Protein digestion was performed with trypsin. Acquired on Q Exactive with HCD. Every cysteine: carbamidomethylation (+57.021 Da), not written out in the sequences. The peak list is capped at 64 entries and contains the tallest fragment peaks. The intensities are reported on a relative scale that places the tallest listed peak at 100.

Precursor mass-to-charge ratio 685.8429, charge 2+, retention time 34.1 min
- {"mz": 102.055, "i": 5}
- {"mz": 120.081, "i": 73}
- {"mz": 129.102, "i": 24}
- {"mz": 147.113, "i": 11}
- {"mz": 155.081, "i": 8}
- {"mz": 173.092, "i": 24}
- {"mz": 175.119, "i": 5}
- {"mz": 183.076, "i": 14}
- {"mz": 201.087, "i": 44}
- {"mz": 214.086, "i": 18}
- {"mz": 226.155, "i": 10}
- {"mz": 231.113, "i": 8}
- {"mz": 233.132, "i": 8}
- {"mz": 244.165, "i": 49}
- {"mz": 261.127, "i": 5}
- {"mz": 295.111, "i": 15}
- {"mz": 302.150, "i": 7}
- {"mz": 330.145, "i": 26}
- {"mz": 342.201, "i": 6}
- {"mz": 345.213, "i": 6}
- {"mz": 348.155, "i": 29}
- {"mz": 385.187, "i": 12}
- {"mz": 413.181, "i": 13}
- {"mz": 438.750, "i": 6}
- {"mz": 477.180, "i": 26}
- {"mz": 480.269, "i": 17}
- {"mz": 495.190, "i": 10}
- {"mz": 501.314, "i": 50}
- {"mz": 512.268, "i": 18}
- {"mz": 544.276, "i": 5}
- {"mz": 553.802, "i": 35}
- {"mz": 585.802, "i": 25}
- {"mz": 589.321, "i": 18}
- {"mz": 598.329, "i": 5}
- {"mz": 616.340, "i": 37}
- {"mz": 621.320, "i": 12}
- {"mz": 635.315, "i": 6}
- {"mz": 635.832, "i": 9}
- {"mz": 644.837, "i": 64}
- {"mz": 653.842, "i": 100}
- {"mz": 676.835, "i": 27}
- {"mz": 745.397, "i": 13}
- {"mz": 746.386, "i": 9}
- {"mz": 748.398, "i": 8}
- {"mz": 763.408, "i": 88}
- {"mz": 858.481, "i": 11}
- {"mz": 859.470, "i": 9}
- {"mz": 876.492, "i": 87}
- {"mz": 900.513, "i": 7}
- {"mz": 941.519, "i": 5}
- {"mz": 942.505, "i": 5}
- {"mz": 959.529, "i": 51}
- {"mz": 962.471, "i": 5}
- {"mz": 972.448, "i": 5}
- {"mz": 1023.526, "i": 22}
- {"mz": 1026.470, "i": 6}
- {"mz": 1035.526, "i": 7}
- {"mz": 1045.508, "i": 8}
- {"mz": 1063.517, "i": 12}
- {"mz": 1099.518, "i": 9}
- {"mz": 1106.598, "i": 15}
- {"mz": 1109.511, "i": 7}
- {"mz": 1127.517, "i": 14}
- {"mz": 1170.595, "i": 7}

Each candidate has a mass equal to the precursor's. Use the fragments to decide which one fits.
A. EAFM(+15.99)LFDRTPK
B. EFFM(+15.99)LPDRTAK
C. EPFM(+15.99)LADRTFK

A
Matched fragment ions of the b and y series: 18 for A, 2 for B and 2 for C.

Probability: 99%
Fragment matches:
102.055: a1
120.081: imm F
129.102: y1-18
147.113: y1
173.092: a2
183.076: b2-18
201.087: b2
226.155: y2-18
233.132: internal M(+15.99)L-28
244.165: y2
261.127: internal M(+15.99)L
295.111: internal FM(+15.99)
330.145: b3-18
345.213: y3
348.155: b3
438.750: y7^2
477.180: b4-18
480.269: y8-64^2
495.190: b4
501.314: y4
512.268: y8^2
544.276: b5-64
553.802: y9-64^2
585.802: y9^2
589.321: y10-64^2
598.329: y5-18
616.340: y5
621.320: y10^2
653.842: precursor-64^2
676.835: precursor-18^2
745.397: y6-18
746.386: y6-17
763.408: y6
858.481: y7-18
859.470: y7-17
876.492: y7
959.529: y8-64
962.471: b8-64
1023.526: y8
1026.470: b8
1063.517: b9-64
1099.518: a9
1106.598: y9-64
1109.511: b9-18
1127.517: b9
1170.595: y9